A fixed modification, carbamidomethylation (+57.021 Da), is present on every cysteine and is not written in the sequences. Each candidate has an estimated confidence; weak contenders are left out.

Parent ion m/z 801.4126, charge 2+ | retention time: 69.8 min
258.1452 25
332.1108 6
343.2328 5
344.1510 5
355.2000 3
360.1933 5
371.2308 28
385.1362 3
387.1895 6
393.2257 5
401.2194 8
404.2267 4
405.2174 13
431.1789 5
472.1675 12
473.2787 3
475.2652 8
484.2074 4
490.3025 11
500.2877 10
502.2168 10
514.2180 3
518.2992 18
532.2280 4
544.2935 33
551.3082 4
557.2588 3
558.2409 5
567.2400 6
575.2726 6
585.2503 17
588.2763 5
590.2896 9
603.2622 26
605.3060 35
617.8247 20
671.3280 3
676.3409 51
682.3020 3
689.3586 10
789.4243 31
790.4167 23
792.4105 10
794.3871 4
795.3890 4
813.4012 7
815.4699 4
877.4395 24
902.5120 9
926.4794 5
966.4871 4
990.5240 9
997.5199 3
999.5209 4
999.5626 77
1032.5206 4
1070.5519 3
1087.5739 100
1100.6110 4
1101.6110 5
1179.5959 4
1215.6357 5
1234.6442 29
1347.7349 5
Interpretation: ASIDDTPIIAPDAFR
Confidence: firm
Elemental formula: C71H112N18O24
Theoretical neutral mass: 1600.8097 Da
Cleavages seen: 8 of 14
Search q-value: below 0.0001
Residues whose order the peaks leave open: A1-D4, P11-D12, A13-R15
Matched peaks:
393.2257,y3
605.3060,y5
676.3409,y6
789.4243,y7
902.5120,y8
999.5626,y9
500.2877,y9++
1100.6110,y10
1215.6357,y11
387.1895,b4
502.2168,b5
603.2622,b6
813.4012,b8
926.4794,b9
997.5199,b10
588.2763,y5-NH3
484.2074,b5-H2O
585.2503,b6-H2O
682.3020,b7-H2O
795.3890,b8-H2O
792.4105,parent-H2O++
332.1108,internal DDT
431.1789,internal SIDD
1101.6110,y10 13C

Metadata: The biological source of the sample is Adineta vaga. Experimental condition: material: whole animal soluble protein extract. Peptides were produced with trypsin as the protease. The instrument used was timsTOF Pro.